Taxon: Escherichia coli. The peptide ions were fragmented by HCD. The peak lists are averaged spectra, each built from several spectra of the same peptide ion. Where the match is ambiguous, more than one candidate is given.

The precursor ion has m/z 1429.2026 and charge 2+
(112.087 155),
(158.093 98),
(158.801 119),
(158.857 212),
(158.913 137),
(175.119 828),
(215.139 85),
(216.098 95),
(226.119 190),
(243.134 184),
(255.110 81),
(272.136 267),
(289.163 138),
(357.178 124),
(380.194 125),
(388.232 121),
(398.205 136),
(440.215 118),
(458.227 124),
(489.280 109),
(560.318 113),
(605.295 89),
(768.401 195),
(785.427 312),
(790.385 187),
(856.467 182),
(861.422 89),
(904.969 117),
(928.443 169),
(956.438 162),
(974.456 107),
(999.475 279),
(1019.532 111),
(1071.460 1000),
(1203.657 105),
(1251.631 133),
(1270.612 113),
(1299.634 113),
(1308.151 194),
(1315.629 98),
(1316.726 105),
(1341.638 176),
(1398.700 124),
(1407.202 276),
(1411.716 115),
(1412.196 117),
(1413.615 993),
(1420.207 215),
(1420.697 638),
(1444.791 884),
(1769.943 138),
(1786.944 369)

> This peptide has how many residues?
Residue count: 25.

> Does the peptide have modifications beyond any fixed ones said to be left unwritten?
Yes, it has a sodium ion in place of a proton on E8.

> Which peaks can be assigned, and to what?
175.12 -> y1, 289.16 -> y2, 388.23 -> y3, 489.28 -> y4, 560.32 -> y5, 785.43 -> y7, 856.47 -> y8, 1019.53 -> y9, 1203.66 -> y11, 1316.73 -> y12, 1444.79 -> y13, 1786.94 -> y16, 1308.15 -> y23(2+), 243.13 -> b2, 357.18 -> b3, 458.23 -> b4, 605.30 -> b5, 956.44 -> b8, 1071.46 -> b9, 1413.62 -> b12, 158.09 -> y1-17, 272.14 -> y2-17, 768.40 -> y7-17, 1769.94 -> y16-17, 1299.63 -> y23-17(2+), 440.22 -> b4-18, 215.14 -> a2, 928.44 -> a8, 1420.21 -> precursor-18(2+), 1420.70 -> precursor-17(2+), 216.10 -> int. NT, 226.12 -> int. PQ, 398.21 -> int. PQAT, 112.09 -> Imm-R-17

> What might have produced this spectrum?
IENTFLSEDQVDQLALYAPQATVNR, carrying a sodium ion in place of a proton (+21.982 Da) at an undetermined site
Confidence: 99%

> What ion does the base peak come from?
The peak at m/z 1071.460 is assigned to b9, which represents the first 9 residues (IENTFLSED), charge 1+.

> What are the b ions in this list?
b2, b3, b4, b5, b8, b9 and b12.

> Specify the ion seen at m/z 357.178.
m/z 357.178 = b3; the first 3 residues (IEN), charge 1+.

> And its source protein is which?
Aspartate carbamoyltransferase regulatory chain (pyrI, P0A7F3), residues 61 to 85.